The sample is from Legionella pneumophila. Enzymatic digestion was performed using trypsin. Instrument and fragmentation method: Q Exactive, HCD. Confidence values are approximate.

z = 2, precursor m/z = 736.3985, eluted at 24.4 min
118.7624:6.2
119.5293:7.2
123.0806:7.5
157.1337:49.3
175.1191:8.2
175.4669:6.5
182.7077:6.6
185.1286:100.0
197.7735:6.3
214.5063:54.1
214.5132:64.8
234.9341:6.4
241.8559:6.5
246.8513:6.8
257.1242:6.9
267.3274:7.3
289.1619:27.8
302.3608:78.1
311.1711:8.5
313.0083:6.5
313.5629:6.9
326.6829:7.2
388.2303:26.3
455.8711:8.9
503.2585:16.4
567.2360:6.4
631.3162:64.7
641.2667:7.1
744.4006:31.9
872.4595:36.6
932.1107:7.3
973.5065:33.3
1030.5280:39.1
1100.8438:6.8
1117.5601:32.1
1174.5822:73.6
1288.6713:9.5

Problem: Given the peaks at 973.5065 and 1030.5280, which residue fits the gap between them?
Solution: A gap of 57.0215 fits glycine (G), residue mass 57.0215.

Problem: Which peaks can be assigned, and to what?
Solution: y1 +R (175.1191) | y2 +N (289.1619) | y3 +V (388.2303) | y4 +D (503.2585) | y5 +Q (631.3162) | y6 +I (744.4006) | y7 +Q (872.4595) | y8 +T (973.5065) | y9 +G (1030.5280) | y10 +S (1117.5601) | y11 +G (1174.5822) | b2 +IA (185.1286) | a2 (157.1337)

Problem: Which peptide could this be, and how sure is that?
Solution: IALGSGTQIQDVNR 99%

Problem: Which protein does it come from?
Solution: Signal recognition particle protein (ffh, A0AAP3HFS4), residues 402 to 415.

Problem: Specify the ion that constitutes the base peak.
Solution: m/z: 185.1286 | Ion: b2 | Description: the first 2 residues (IA), charge 1+

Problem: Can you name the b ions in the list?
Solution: b2.

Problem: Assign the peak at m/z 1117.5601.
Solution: You are looking at y10 at m/z 1117.5601, which corresponds to the last 10 residues (SGTQIQDVNR), charge 1+.